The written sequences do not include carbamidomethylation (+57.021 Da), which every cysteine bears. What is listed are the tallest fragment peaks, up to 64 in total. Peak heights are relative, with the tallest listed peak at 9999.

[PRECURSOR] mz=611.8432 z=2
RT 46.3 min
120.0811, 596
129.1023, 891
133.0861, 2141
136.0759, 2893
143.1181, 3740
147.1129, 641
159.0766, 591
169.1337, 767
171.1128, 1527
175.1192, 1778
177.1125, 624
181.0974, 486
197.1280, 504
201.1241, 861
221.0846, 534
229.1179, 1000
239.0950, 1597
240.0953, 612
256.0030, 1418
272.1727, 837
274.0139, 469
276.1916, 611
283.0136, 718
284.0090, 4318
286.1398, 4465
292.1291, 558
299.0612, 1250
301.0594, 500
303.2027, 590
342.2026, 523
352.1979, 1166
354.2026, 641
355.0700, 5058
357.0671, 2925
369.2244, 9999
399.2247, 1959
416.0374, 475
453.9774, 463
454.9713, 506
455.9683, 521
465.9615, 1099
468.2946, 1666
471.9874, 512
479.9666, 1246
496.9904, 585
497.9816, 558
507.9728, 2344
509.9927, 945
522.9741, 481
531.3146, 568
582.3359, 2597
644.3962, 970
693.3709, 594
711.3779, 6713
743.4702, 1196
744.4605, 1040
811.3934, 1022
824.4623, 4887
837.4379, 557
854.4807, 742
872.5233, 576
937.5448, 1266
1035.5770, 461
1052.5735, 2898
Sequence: GIDLLENVPPR
Est. probability: 99%
Chemical formula: C54H91N15O17; Error: +0.1 ppm; Neutral mass: 1221.672 Da; Residues the ladder does not order: G1-I2
Matched peaks:
175.1192 y1
272.1727 y2
369.2244 y3
468.2946 y4
582.3359 y5
711.3779 y6
824.4623 y7
937.5448 y8
1052.5735 y9
171.1128 b2
286.1398 b3
399.2247 b4
352.1979 y3-NH3
693.3709 y6-H2O
837.4379 b8-NH3
143.1181 a2
169.1337 VP-CO internal
197.1280 VP internal
201.1241 ID-CO internal
229.1179 ID internal
342.2026 IDL internal

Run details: Sampled organism(s): Homo sapiens. The spectra were recorded with HCD fragmentation.